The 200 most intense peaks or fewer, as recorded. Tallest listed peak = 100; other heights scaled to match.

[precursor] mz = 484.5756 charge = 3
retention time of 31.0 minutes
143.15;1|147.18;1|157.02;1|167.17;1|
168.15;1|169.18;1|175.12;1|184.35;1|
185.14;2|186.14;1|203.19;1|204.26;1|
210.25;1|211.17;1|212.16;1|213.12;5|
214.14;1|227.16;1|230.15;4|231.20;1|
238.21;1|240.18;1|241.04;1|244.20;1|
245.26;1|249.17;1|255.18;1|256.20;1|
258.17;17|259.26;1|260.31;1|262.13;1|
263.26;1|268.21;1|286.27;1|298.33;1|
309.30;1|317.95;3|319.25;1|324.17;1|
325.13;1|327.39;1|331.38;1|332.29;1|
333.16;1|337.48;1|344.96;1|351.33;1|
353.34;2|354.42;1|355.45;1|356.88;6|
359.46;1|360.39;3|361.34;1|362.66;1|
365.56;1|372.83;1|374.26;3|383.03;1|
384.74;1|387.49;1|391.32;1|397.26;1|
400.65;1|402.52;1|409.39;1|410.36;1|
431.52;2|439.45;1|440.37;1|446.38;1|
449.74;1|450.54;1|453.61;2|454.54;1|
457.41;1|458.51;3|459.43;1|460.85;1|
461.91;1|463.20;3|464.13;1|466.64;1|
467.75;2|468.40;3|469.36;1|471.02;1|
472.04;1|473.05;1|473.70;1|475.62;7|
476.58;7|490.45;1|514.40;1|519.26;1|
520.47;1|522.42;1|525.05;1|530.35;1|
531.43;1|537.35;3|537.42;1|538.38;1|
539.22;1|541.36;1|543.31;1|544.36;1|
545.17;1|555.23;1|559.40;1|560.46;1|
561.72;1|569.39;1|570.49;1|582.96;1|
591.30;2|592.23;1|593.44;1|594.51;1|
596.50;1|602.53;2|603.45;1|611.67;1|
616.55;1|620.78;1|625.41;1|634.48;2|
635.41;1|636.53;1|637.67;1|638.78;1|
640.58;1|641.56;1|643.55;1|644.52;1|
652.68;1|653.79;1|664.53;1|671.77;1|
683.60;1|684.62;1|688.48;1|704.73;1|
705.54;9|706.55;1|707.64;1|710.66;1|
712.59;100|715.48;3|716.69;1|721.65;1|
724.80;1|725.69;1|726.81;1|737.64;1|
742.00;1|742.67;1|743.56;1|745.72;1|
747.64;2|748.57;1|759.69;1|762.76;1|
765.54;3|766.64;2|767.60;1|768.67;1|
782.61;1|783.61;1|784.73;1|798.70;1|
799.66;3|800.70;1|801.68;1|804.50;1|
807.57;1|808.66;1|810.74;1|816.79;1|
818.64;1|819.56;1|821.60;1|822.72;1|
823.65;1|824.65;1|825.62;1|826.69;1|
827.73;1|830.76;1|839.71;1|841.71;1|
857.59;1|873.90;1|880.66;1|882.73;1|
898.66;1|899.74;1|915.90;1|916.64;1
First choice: (cam)-DVHGAPLNDDITK [55%]; or DVH(cam)GAPLNDDITK [15%]
Observed mass: 1450.705 Da
Peak annotations (top candidate): b6(2+) 317.95 | y6(2+) 353.34 | b7(2+) 374.26 | b5 537.35 | y6 705.54 | y6 M+1 706.55

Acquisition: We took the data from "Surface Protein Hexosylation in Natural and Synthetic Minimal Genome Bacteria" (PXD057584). The study's record names Mycoplasmoides genitalium G37 and Mycoplasma mycoides subsp. capri str. GM12. Protein digestion was performed with trypsin. Instrument of acquisition: LTQ Orbitrap Velos Pro. Low-resolution MS/MS; allow 0.5 m/z on fragment masses.